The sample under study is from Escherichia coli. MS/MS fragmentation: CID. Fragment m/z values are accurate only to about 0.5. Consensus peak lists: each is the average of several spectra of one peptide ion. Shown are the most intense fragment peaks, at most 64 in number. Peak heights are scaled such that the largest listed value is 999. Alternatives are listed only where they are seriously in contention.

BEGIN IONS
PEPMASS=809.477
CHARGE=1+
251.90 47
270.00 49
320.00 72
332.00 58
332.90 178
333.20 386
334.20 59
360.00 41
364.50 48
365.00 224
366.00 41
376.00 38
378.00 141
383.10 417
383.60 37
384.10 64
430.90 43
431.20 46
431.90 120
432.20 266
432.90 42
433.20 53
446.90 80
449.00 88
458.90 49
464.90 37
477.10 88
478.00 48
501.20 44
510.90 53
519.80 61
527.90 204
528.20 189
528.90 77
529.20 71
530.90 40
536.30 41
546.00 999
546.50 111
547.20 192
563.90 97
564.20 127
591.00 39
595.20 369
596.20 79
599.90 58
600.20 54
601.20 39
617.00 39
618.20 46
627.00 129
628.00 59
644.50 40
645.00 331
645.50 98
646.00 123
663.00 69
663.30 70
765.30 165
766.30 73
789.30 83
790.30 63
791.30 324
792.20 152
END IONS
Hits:
- TLYVSVK (99%)
Monoisotopic mass: 808.4695 Da; Intensity explained: 42%; Order not fixed by the main ion series: T1-L2, V6-K7
Peak identities: 546.00 b5-H2O+, 333.20 y3+, 595.20 y5+, 645.00 b6-H2O+, 791.30 p-H2O+, 432.20 y4+, 378.00 b3+, 564.20 b5+, 449.00 a4+, 477.10 b4+, 596.20 y5+ isotope